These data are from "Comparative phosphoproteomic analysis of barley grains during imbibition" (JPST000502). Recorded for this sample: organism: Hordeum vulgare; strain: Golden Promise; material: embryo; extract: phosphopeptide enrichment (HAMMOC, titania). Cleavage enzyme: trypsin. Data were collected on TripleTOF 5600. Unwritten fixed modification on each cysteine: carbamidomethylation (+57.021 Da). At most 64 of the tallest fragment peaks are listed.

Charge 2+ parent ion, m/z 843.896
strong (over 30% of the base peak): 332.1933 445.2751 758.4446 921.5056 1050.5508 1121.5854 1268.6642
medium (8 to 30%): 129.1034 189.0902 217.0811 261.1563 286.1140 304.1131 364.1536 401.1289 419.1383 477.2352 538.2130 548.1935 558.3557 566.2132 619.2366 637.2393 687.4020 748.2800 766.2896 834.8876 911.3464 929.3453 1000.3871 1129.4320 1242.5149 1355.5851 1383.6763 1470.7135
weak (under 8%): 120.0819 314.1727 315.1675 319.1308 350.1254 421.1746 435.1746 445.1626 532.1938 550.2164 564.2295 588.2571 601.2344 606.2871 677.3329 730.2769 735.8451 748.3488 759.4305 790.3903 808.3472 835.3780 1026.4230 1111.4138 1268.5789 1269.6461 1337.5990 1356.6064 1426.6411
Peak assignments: 261.1563 = y2+; 332.1933 = y3+; 445.2751 = y4+; 558.3557 = y5+; 687.4020 = y6+; 758.4446 = y7+; 921.5056 = y8+; 1050.5508 = y9+; 1121.5854 = y10+; 1268.6642 = y11+; 1383.6763 = y12+; 1470.7135 = y13+; 735.8451 = y13++; 217.0811 = b2+; 304.1131 = b3+; 419.1383 = b4+; 566.2132 = b5+; 637.2393 = b6+; 766.2896 = b7+; 929.3453 = b8+; 1000.3871 = b9+; 1129.4320 = b10+; 1242.5149 = b11+; 1355.5851 = b12+; 1426.6411 = b13+; 129.1034 = y1-H2O+; 315.1675 = y3-NH3+; 401.1289 = b4-H2O+; 548.1935 = b5-H2O+; 619.2366 = b6-H2O+; 748.2800 = b7-H2O+; 911.3464 = b8-H2O+; 1111.4138 = b10-H2O+; 1337.5990 = b12-H2O+; 189.0902 = a2+; 538.2130 = a5+; 834.8876 = p-H2O++; 835.3780 = p-NH3++; 314.1727 = int AEL; 421.1746 = int SDFA; 477.2352 = int YAEL; 120.0819 = Imm-F
Call: SESDFAEYAELIANK - 0.99
Modifications: none
Monoisotopic mass: 1685.7784 Da
Matched intensity: 87%
Bond coverage: 12 of 14